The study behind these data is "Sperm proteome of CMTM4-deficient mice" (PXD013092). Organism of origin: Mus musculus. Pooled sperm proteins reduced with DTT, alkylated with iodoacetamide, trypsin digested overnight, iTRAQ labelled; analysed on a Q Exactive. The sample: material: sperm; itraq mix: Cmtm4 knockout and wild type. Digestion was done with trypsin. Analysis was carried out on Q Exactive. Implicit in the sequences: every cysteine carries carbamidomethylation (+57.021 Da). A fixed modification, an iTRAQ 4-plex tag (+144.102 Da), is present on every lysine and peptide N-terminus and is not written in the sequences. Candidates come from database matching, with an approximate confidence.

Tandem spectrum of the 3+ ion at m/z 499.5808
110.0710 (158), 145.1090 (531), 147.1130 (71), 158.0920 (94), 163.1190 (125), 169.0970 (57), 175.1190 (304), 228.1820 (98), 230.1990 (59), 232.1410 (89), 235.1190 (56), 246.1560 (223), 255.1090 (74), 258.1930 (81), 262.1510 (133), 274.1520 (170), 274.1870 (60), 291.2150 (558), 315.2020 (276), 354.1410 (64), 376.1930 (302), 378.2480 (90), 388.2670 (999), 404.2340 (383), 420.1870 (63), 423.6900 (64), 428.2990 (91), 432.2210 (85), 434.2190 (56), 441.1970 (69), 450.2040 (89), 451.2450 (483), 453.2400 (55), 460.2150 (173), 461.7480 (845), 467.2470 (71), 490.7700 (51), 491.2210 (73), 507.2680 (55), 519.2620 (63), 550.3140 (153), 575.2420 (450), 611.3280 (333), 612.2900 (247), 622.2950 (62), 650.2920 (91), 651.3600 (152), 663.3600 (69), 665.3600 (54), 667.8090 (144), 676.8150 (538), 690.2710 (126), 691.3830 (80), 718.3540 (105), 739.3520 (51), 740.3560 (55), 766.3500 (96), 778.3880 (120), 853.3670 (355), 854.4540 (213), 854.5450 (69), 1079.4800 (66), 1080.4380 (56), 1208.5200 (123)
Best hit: EGEDDRTVCK - secure
Modified residues: only the fixed ones | Theoretical neutral mass: 1495.7180 Da | Precursor mass error: +1.7 ppm | Explained intensity: 43% | Bonds covered: 8 of 9 | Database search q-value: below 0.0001 | Neutral mass: 1495.721 Da | Order not fixed by the main ion series: G2-E3
Fragment annotation:
291.2150: y1
451.2450: y2
550.3140: y3
651.3600: y4
404.2340: y5^2+
461.7480: y6^2+
519.2620: y7^2+
612.2900: y9^2+
274.1520: b1
460.2150: b3
575.2420: b4
690.2710: b5
423.6900: b6^2+
274.1870: y1-NH3
434.2190: y2-NH3
246.1560: a1
432.2210: a3
145.1090: tag ion